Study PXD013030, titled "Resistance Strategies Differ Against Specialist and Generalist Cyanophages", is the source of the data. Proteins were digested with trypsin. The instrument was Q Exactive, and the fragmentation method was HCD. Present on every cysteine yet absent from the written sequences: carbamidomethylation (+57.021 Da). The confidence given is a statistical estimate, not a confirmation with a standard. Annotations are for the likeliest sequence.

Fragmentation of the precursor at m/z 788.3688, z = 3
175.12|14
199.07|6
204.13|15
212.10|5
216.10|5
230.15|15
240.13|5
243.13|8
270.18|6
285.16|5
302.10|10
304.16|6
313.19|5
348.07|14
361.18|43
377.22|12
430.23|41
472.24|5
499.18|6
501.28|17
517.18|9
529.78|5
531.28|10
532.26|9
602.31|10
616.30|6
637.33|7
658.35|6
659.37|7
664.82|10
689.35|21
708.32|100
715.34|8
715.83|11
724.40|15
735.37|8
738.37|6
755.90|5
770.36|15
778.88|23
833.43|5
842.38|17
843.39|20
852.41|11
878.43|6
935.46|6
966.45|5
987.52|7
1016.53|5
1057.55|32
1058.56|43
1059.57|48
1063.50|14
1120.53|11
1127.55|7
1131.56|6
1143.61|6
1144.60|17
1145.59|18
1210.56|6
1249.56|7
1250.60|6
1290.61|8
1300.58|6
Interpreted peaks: y2 +GK 204.13 | y4 +PE 430.23 | y5 +T 531.28 | y6 +A 602.31 | y7 +S 689.35 | y8 +Y 852.41 | y9 +N 966.45 | y10 +P 1063.50 | y10^2+ 532.26 | y11 +G 1120.53 | y12 +E 1249.56 | b2 +TK 230.15 | b3 +F 377.22 | b5 +PY 637.33 | b6 +T 738.37 | b11 1300.58 | b6-NH3^2+ 361.18
Leading candidate: TKFPYTTQM(ox)EGPNYSATPEGK - secure
Mods: oxidation on M9
Formula: C104H155N25O36S
Intensity explained: 29%
Bonds covered: 14 of 20
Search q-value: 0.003
Termini: one end was not made by the enzyme